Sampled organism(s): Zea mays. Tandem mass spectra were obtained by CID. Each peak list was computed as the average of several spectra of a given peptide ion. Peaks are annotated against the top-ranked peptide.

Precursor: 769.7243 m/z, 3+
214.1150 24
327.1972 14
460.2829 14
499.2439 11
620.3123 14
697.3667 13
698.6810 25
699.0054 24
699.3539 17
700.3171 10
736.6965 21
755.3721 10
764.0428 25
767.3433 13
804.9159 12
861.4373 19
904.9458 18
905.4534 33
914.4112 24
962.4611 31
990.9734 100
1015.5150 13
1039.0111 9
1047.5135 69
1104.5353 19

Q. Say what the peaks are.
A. b2 214.12, b3 327.20, y4 460.28, b5 499.24, y5 620.31, b13(2+) 697.37, y18(3+) 698.68, y18(3+) isotope 699.01, b7 700.32, y19(3+) 736.70, precursor-17(3+) 764.04, y6 767.34, y14(2+) 861.44, y15(2+) 904.95, y15(2+) isotope 905.45, y7 914.41, y16(2+) 962.46, y17(2+) 990.97, y18-64(2+) 1015.52, y18(2+) 1047.51, y19(2+) 1104.54

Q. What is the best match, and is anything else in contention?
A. VNLGDSNVRPLEVFM[+15.9949]C[+57.0215]SVVR, probability 99%